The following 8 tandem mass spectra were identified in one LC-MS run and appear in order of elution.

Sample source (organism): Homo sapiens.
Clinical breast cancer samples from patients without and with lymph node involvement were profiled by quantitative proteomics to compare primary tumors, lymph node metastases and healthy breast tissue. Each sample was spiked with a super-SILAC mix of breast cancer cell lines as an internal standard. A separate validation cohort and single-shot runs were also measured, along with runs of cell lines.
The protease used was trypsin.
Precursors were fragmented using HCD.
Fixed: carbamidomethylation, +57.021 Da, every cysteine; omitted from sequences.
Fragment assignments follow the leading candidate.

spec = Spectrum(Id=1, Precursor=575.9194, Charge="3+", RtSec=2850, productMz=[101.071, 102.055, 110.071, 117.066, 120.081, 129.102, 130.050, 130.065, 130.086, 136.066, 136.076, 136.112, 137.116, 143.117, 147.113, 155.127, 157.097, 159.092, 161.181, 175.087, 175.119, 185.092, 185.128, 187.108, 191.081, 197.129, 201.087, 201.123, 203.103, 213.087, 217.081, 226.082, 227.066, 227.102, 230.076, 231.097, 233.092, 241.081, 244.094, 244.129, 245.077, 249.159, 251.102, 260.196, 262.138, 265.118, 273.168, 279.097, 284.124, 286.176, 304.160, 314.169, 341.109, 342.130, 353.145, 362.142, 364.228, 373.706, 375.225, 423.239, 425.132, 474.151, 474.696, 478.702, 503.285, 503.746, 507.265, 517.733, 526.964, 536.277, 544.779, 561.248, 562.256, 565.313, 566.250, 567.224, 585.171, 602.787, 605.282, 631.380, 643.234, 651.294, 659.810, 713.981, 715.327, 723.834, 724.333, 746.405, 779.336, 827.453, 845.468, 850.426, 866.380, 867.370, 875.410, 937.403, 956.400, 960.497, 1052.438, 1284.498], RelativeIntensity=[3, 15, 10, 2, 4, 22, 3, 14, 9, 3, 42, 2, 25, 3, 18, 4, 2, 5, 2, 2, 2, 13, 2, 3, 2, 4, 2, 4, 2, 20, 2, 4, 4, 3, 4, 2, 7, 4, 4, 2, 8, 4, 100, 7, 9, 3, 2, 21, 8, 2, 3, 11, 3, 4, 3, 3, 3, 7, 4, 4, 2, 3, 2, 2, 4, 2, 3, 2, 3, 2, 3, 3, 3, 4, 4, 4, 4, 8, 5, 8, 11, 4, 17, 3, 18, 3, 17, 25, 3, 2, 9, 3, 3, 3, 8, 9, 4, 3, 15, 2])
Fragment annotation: 147.113: y(1) +K | 262.138: y(2) +D | 375.225: y(3) +L | 503.285: y(4) +Q | 631.380: y(5) +K | 746.405: y(6) +N[Deamidated] | 373.706: y(6)++ | 845.468: y(7) +V | 423.239: y(7)++ | 960.497: y(8) +D | 602.787: y(10)++ +DE | 659.810: y(11)++ +N | 724.333: y(12)++ +E | 279.097: b(2) +DY | 129.102: y(1)-H2O | 130.086: y(1)-NH3 | 244.129: y(2)-H2O | 827.453: y(7)-H2O | 536.277: y(9)-H2O++ | 651.294: y(11)-NH3++ | 715.327: y(12)-H2O++ | 251.102: a(2) | 217.081: internal-DE-CO | 226.082: internal-EN-H2O | 227.066: internal-DE-H2O | 230.076: internal-ND | 244.094: internal-EN | 245.077: internal-DE | 101.071: immonium Q | 102.055: immonium E | 136.076: immonium Y
Potential peptides:
- DYENDEDVN[Deamidated]KQLDK (prob. 99%)
Mods: deamidation on N9; Bond coverage: 11 of 13; Protein match: Trafficking protein particle complex subunit 3 (TRAPPC3, O43617); Protein positions: 33-46; Observed mass: 1724.736 Da

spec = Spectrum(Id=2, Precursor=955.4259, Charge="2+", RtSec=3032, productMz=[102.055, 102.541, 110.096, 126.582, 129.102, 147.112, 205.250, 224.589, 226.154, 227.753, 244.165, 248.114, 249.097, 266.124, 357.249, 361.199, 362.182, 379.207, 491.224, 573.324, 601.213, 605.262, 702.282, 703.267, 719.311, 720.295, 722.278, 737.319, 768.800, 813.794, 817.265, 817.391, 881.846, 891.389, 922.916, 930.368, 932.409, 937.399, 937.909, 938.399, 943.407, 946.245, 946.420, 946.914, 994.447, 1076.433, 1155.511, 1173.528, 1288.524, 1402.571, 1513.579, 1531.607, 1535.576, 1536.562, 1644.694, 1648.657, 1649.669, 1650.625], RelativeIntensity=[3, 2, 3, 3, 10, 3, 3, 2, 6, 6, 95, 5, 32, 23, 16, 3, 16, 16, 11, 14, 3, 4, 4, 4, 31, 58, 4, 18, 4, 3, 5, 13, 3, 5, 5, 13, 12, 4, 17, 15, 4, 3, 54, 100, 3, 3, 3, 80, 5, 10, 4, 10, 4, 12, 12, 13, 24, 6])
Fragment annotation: 147.112: y(1) +K | 244.165: y(2) +P | 357.249: y(3) +I | 573.324: y(5) +TD | 817.391: y(7) +ED | 932.409: y(8) +N[Deamidated] | 1173.528: y(11) +PGS | 266.124: b(2) +QH | 379.207: b(3) +L | 737.319: b(6) +END | 891.389: b(8) +PG | 129.102: y(1)-H2O | 226.154: y(2)-H2O | 1155.511: y(11)-H2O | 248.114: b(2)-H2O | 249.097: b(2)-NH3 | 361.199: b(3)-H2O | 362.182: b(3)-NH3 | 491.224: b(4)-NH3 | 605.262: b(5)-NH3 | 719.311: b(6)-H2O | 720.295: b(6)-NH3 | 1076.433: b(10)-NH3 | 1535.576: b(14)-H2O | 1536.562: b(14)-NH3 | 1648.657: b(15)-H2O | 1649.669: b(15)-NH3 | 946.420: p-H2O++ | 946.914: p-NH3++ | 102.055: immonium E
Potential peptides:
- QHLENDPGSN[Deamidated]EDTDIPK (prob. 99%)
Mods: deamidation on N10; Bond coverage: 10 of 16; Protein match: Thioredoxin-like protein 1 (TXNL1, O43396); Protein positions: 105-121; Observed mass: 1908.837 Da

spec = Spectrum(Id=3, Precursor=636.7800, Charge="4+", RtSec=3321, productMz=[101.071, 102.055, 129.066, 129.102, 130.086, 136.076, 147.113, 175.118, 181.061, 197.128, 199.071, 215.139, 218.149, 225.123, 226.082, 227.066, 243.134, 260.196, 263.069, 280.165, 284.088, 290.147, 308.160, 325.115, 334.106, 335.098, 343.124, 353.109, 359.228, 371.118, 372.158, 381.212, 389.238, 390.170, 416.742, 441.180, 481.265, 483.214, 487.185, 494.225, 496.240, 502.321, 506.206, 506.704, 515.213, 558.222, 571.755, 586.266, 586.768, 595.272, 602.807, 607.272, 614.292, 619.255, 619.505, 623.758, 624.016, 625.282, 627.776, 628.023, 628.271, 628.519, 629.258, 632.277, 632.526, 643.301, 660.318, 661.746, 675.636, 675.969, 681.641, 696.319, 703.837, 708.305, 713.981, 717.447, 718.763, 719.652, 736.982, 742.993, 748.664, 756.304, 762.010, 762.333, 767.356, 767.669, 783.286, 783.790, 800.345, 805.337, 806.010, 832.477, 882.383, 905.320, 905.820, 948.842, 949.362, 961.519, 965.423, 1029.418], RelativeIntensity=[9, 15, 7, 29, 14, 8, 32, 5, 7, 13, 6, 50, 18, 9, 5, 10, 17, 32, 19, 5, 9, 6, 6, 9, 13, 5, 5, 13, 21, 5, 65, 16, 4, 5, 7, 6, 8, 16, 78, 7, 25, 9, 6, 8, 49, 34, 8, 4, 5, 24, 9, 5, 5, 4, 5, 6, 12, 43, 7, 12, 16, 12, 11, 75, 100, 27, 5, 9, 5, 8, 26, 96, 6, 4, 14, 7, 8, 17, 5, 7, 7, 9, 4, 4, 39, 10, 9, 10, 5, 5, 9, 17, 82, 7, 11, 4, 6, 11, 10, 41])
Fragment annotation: 147.113: y(1) +K | 260.196: y(2) +L | 389.238: y(3) +E | 502.321: y(4) +I | 717.447: y(6) +SK | 359.228: y(6)++ | 832.477: y(7) +D | 416.742: y(7)++ | 961.519: y(8) +E | 481.265: y(8)++ | 602.807: y(10)++ +NE | 660.318: y(11)++ +D | 703.837: y(12)++ +S | 614.292: y(15)+++ +DRY | 643.301: y(16)+++ +S | 681.641: y(17)+++ +D | 719.652: y(18)+++ +N | 748.664: y(19)+++ +S | 767.669: y(20)+++ +G | 806.010: y(21)+++ +N[Deamidated] | 129.102: y(1)-H2O | 130.086: y(1)-NH3 | 226.082: b(2)-H2O | 227.066: b(2)-NH3 | 284.088: b(3)-NH3 | 371.118: b(4)-NH3 | 661.746: b(12)-H2O++ | 718.763: b(13)-H2O++ | 783.286: b(14)-H2O++ | 783.790: b(14)-NH3++ | 905.320: b(16)-H2O++ | 905.820: b(16)-NH3++ | 948.842: b(17)-H2O++ | 101.071: a(1) | 632.277: p-H2O++++ | 632.526: p-NH3++++ | 102.055: immonium E | 136.076: immonium Y
Potential peptides:
- QN[Deamidated]GSNDSDRYSDNEEDSKIELK (prob. 95%)
Mods: deamidation on N2; Bond coverage: 17 of 21; Protein match: Lamina-associated polypeptide 2, isoforms beta/gamma (TMPO, P42167); Protein positions: 174-195; Observed mass: 2543.091 Da

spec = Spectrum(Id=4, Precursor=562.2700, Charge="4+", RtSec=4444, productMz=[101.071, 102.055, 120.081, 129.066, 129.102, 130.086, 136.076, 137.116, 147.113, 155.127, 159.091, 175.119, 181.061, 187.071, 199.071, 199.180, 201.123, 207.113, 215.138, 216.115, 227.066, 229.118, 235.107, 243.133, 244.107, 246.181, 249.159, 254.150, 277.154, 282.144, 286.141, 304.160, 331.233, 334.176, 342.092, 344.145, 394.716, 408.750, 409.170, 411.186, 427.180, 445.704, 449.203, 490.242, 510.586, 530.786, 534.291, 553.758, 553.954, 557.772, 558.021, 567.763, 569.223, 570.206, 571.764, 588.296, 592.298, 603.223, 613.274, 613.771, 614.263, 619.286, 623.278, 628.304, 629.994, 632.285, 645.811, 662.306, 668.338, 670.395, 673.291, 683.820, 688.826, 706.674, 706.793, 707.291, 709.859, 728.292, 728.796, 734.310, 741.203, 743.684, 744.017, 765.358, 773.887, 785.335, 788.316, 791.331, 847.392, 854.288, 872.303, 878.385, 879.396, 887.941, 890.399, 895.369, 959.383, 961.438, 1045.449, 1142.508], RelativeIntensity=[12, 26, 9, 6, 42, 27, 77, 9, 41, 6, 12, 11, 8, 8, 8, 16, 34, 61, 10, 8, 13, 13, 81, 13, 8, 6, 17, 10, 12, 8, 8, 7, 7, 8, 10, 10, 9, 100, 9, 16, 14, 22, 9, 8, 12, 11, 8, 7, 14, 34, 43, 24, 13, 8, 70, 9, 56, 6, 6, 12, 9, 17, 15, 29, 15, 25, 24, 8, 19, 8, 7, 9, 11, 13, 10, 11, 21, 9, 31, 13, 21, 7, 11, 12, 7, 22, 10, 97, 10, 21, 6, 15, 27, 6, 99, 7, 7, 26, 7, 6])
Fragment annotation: 147.113: y(1) +K | 246.181: y(2) +V | 408.750: y(7)++ | 530.786: y(9)++ +ED | 588.296: y(10)++ +D | 645.811: y(11)++ +D | 709.859: y(12)++ +K | 773.887: y(13)++ +Q | 553.954: y(14)+++ +L | 887.941: y(15)++ +D | 592.298: y(15)+++ | 629.994: y(16)+++ +I | 668.338: y(17)+++ +D | 706.674: y(18)+++ +D | 129.102: y(1)-H2O | 130.086: y(1)-NH3 | 227.066: b(2)-NH3 | 342.092: b(3)-NH3 | 569.223: b(5)-H2O | 570.206: b(5)-NH3 | 706.793: b(12)-H2O++ | 707.291: b(12)-NH3++ | 101.071: a(1) | 557.772: p-H2O++++ | 558.021: p-NH3++++ | 344.145: internal-DDI | 102.055: immonium E
Potential peptides:
- QDDIDLQKDDEDTREALVK (prob. 90%)
Mods: none; Bond coverage: 13 of 18; Protein match: Telomeric repeat-binding factor 2-interacting protein 1 (TERF2IP, Q9NYB0); Protein positions: 365-383; Observed mass: 2245.051 Da
Likely interfering peptide: YAVGDEWER (2+, m/z 562.75): 175.119: y(1) | 235.107: b(2) | 304.160: y(2) | 334.176: b(3) | 490.242: y(3) | 619.286: y(4) | 734.310: y(5) | 791.331: y(6) | 890.399: y(7) | 961.438: y(8)

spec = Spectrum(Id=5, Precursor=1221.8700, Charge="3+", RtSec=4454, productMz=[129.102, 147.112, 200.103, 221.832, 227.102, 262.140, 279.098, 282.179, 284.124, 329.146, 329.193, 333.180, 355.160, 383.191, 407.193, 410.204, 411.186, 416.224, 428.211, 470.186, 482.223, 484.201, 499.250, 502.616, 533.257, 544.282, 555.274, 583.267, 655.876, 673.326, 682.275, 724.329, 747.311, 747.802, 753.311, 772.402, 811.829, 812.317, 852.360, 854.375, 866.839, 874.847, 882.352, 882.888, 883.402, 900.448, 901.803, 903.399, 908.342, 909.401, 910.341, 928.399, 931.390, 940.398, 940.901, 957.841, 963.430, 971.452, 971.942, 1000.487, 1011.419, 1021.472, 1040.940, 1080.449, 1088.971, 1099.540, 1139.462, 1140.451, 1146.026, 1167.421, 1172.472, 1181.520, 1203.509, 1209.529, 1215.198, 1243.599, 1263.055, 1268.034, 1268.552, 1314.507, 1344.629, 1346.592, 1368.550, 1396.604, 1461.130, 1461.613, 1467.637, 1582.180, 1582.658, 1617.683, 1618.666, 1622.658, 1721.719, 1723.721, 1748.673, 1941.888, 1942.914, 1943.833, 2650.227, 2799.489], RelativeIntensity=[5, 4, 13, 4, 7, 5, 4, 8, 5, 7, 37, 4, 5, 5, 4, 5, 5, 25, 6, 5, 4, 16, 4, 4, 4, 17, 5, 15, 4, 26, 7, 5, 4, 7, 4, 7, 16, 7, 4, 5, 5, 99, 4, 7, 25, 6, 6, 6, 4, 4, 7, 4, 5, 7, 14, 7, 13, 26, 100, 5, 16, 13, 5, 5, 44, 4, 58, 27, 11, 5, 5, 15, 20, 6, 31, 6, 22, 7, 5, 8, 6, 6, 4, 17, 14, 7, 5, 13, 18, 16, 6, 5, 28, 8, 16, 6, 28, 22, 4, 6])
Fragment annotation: 329.193: y(3) +PGR | 416.224: y(4) +S | 544.282: y(6) +GA | 673.326: y(7) +E | 772.402: y(8) +V | 900.448: y(9) +Q | 1099.540: y(11) +AQ | 1243.599: y(13) +SG | 1344.629: y(14) +T | 971.942: y(20)++ | 1021.472: y(21)++ +V | 1263.055: y(26)++ | 682.275: b(7) | 753.311: b(8) +A | 882.352: b(9) +E | 1011.419: b(10) +E | 1139.462: b(12) +GA | 747.311: b(16)++ | 1622.658: b(17) +E | 811.829: b(17)++ | 1721.719: b(18) +V | 200.103: y(4)-NH3++ | 963.430: y(20)-NH3++ | 852.360: b(18)-H2O++ | 284.124: internal-PEG | 355.160: internal-EGAP | 383.191: internal-VPQ[Deamidated]G | 470.186: internal-PQ[Deamidated]GGE | 484.201: internal-PEGAE | 583.267: internal-PEGAEV
Potential peptides:
- GAHGETEAEEGAPEGAEVPQ[Deamidated]GGEETSGAQQVEGASPGR (prob. 85%)
- GAHGETEAEEGAPEGAEVPQGGEETSGAQQVEGASPGR at M+1 (prob. 5%)
Mods: deamidation on Q20; Bond coverage: 17 of 37; Protein match: Chloride intracellular channel protein 6 (CLIC6, Q96NY7); Protein positions: 78-115; Observed mass: 3662.588 Da

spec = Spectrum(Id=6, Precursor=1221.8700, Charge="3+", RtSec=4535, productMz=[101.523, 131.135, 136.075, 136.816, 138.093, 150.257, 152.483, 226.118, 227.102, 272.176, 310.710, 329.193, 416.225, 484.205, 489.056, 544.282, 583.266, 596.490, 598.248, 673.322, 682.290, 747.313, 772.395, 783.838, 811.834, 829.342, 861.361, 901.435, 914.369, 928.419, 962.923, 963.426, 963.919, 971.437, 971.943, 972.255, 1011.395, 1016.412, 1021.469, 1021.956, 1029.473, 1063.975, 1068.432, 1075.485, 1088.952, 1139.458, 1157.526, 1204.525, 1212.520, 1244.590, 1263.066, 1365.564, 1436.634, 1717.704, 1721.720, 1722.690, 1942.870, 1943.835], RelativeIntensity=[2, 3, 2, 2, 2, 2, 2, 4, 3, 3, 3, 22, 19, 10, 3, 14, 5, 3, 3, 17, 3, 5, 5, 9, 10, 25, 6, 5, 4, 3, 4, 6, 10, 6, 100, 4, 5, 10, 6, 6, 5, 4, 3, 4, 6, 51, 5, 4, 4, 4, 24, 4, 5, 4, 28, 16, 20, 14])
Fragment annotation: 329.193: y(3) +PGR | 416.225: y(4) +S | 544.282: y(6) +GA | 673.322: y(7) +E | 772.395: y(8) +V | 901.435: y(9) +Q[Deamidated] | 1244.590: y(13) | 1942.870: y(20) | 971.943: y(20)++ | 1021.469: y(21)++ +V | 1263.066: y(26)++ | 682.290: b(7) | 1011.395: b(10) +AEE | 1068.432: b(11) +G | 1139.458: b(12) +A | 1365.564: b(14) +PE | 747.313: b(16)++ +GA | 811.834: b(17)++ +E | 1721.720: b(18) +V | 861.361: b(18)++ | 962.923: y(20)-H2O++ | 963.426: y(20)-NH3++ | 1021.956: b(22)-H2O++ | 226.118: internal-PQ | 227.102: internal-PE | 484.205: internal-PEGAE | 598.248: internal-PQGGEE | 963.919: y(20)-NH3++ M+1
Potential peptides:
- GAHGETEAEEGAPEGAEVPQGGEETSGAQQ[Deamidated]VEGASPGR (prob. 90%)
Mods: deamidation on Q30; Bond coverage: 15 of 37; Protein match: Chloride intracellular channel protein 6 (CLIC6, Q96NY7); Protein positions: 78-115; Observed mass: 3662.588 Da

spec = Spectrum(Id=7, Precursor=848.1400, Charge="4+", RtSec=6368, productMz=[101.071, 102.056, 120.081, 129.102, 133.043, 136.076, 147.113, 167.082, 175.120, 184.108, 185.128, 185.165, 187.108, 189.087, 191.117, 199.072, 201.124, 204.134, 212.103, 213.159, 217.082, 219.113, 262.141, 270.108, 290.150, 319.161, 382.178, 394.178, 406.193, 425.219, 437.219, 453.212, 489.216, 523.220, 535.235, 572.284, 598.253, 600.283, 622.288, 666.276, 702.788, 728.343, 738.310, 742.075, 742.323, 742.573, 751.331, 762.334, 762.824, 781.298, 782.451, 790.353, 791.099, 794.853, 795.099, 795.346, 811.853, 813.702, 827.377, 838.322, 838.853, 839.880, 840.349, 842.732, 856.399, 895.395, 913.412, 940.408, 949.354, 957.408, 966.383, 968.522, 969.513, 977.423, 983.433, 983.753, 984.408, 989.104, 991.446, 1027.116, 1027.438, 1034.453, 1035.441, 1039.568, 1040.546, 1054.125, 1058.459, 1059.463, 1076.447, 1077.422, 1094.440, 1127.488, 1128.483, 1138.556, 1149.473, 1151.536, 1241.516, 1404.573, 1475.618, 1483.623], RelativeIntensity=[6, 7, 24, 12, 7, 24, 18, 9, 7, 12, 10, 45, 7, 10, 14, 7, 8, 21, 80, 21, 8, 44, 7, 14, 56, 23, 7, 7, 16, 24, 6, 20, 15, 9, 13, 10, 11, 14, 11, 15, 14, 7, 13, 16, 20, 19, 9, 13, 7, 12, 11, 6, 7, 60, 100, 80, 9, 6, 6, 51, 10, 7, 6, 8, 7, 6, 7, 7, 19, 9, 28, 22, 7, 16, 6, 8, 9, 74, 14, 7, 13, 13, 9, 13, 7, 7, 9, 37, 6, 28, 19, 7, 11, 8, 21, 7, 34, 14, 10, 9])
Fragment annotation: 147.113: y(1) +K | 262.141: y(2) +D | 1151.536: y(10) | 827.377: y(14)++ | 913.412: y(16)++ +GD | 991.446: y(18)++ +GV | 813.702: y(22)+++ | 989.104: y(27)+++ | 1027.116: y(28)+++ +N | 1059.463: y(29)+++ +P | 794.853: y(29)++++ | 213.159: b(2) +LV | 129.102: y(1)-H2O | 1241.516: b(23)-H2O++ | 185.165: a(2) | 101.071: immonium Q | 102.056: immonium E | 120.081: immonium F | 133.043: immonium C(cam) | 795.099: y(29)++++ M+1 | 795.346: y(29)++++ M+2
Potential peptides:
- LVPNPGQEDADRDGVGDVCQDDFDADKVVDK at M+1 (prob. 85%)
Mods: only the fixed ones; Bond coverage: 10 of 30; Protein match: Cartilage oligomeric matrix protein (COMP, P49747); Protein positions: 486-516; Observed mass: 3388.531 Da (M+1 peak)

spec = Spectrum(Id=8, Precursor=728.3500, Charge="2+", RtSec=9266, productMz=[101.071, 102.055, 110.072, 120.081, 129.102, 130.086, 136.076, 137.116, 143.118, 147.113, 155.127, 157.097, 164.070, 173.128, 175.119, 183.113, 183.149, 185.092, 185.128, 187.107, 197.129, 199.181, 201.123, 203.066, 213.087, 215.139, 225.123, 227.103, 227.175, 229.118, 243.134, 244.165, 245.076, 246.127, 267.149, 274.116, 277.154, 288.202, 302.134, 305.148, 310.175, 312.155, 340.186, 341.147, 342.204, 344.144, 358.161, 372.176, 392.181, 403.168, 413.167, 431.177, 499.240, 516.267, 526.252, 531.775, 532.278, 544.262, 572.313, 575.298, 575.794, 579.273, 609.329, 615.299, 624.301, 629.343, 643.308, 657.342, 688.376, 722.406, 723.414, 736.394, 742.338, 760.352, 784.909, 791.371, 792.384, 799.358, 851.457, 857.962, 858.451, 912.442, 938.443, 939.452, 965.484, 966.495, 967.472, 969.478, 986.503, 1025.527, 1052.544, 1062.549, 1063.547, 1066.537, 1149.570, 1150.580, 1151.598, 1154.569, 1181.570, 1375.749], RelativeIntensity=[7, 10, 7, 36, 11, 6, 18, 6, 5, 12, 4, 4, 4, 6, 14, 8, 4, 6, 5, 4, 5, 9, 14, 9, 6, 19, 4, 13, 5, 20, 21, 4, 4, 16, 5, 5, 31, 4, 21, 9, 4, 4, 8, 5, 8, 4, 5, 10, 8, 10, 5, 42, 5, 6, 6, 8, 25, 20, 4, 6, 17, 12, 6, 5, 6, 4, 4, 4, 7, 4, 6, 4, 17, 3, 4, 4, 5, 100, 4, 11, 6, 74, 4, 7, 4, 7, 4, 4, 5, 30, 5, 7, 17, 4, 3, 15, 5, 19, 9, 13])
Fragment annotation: 175.119: y(1) +R | 288.202: y(2) +L | 579.273: y(4) +CM | 742.338: y(5) +Y | 799.358: y(6) +G | 912.442: y(7) +L | 1025.527: y(8) +I | 1154.569: y(9) +E | 203.066: b(2) +SD | 302.134: b(3) +V | 431.177: b(4) +E | 544.262: b(5) +I | 657.342: b(6) +L | 413.167: b(4)-H2O | 526.252: b(5)-H2O | 516.267: a(5) | 342.204: internal-VEI | 344.144: internal-DVE | 102.055: immonium E | 136.076: immonium Y
Potential peptides:
- SDVEILGYCMLR (prob. 99%)
Mods: only the fixed ones; Bond coverage: 9 of 11; Protein match: Serine/threonine-protein kinase VRK2 (VRK2, Q86Y07); Protein positions: 231-242; Observed mass: 1454.685 Da